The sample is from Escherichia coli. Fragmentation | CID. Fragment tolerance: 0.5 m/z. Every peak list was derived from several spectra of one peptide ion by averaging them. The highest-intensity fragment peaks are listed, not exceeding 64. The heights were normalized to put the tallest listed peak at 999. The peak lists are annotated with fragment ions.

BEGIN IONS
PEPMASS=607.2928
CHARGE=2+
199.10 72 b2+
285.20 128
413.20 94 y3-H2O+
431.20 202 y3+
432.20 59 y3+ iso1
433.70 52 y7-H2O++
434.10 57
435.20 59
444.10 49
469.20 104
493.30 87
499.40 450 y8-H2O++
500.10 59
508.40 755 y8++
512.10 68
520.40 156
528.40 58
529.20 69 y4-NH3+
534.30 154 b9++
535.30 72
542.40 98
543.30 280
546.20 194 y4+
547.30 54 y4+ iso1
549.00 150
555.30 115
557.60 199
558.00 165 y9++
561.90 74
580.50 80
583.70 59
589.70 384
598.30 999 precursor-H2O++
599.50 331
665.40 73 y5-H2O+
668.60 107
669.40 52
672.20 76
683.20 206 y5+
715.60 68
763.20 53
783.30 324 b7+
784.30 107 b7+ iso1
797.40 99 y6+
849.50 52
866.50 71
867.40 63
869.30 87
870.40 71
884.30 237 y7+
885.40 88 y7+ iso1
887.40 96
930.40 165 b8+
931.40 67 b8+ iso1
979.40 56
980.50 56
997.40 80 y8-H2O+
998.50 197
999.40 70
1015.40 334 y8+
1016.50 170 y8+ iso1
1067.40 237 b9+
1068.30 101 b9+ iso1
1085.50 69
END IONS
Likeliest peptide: VVMSNHDFHK
Estimated confidence: 0.99
Modified residues: none
Elemental formula: C53H80N16O15S
Calculated mass: 1212.5710 Da
Matched intensity: 59%
Taxon: Escherichia coli
Stretches of unproven order: none